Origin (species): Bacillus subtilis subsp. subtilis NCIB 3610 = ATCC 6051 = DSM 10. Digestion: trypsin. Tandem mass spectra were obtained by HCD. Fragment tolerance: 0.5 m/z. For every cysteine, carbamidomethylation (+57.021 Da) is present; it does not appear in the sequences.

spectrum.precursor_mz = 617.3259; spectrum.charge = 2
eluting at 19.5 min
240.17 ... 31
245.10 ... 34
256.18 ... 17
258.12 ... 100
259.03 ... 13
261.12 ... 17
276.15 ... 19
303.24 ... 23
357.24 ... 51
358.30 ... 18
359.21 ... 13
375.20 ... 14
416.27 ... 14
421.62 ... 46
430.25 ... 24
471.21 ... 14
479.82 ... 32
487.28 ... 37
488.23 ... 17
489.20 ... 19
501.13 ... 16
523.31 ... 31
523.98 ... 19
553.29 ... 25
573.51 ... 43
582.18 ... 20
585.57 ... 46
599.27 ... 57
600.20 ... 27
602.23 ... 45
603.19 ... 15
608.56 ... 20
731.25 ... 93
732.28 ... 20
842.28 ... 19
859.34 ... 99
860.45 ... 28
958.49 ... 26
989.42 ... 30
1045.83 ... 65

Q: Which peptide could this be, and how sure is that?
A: STSVQEDALRK
ID confidence: 0.99

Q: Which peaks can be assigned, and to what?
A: 303.24 [y2]; 416.27 [y3]; 487.28 [y4]; 602.23 [y5]; 731.25 [y6]; 859.34 [y7]; 430.25 [y7 2+]; 958.49 [y8]; 479.82 [y8 2+]; 1045.83 [y9]; 523.31 [y9 2+]; 276.15 [b3]; 375.20 [b4]; 258.12 [b3-H2O]; 357.24 [b4-H2O or y6-H2O 2+]; 608.56 [precursor-H2O 2+]; 603.19 [y5 isotope]; 732.28 [y6 isotope]; 860.45 [y7 isotope]

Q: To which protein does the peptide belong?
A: Plipastatin synthase subunit D (ppsD, P94459), residues 3149 to 3159.

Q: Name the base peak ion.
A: At m/z 258.12 the ion is b3-H2O, which denotes the first 3 residues (STS), charge 1+ after loss of water.

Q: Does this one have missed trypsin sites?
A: No cut occurred after R10, so the count is 1.